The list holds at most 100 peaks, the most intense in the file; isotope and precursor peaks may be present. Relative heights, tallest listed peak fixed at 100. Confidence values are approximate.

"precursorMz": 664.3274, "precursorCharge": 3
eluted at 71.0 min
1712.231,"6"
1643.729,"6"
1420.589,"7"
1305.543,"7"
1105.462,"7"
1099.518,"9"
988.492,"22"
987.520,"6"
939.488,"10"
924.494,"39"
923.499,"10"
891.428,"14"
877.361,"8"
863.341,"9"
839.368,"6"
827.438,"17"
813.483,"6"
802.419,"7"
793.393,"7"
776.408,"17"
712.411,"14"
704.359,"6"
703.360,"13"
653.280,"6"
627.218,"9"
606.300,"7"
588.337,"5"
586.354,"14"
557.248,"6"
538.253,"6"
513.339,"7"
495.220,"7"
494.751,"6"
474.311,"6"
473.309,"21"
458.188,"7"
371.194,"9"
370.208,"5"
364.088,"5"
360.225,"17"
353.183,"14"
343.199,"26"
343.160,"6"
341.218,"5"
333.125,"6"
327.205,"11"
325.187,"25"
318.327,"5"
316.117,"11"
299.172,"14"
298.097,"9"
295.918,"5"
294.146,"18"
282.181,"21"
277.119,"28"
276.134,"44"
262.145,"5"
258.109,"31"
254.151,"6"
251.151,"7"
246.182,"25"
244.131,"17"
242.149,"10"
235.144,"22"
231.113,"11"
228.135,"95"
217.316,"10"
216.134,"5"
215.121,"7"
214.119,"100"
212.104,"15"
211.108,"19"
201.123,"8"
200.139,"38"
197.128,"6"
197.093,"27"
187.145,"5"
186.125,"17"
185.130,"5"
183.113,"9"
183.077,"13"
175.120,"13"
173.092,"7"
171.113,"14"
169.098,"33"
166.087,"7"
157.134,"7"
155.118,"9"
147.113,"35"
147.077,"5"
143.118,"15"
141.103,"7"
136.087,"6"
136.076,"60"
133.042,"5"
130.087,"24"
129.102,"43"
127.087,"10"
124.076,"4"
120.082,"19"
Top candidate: VNIAEDLHC[Carbamidomethyl]HVDDINVK
Estimated probability: 99%
Intensity explained: 31%
Backbone bonds with an ion: 11 of 16
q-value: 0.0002
Protein match: 2-C-methyl-D-erythritol 2,4-cyclodiphosphate synthase (ispF, B4F226)
Taxon: Proteus mirabilis
Assigned peaks:
ion	m/z
y(1)-H2O	129.102
y(1)-NH3	130.087
immonium C(cam)	133.042
y(1)	147.113
a(2)	186.125
b(2)-NH3	197.093
b(2)	214.119
b(2) isotope	215.121
y(2)	246.182
internal NIA	299.172
internal AED	316.117
b(3)	327.205
internal DIN	343.160
y(3)-NH3	343.199
y(3)	360.225
internal DDIN	458.188
y(4)	473.309
y(4) isotope	474.311
internal EDLH	495.220
y(5)	588.337
y(6)	703.360
y(6) isotope	704.359
y(7)	802.419
y(8)	939.488
y(9)	1099.518

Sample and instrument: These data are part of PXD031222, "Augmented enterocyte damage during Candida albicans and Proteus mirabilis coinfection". The study's record names Candida albicans and Proteus mirabilis HI4320. Recorded for this sample: strain: HI4320; medium: KBM cell culture medium; treatment: none (unconditioned medium); time: 5 h. Digestion enzyme: trypsin. Spectra were acquired on Q Exactive HF.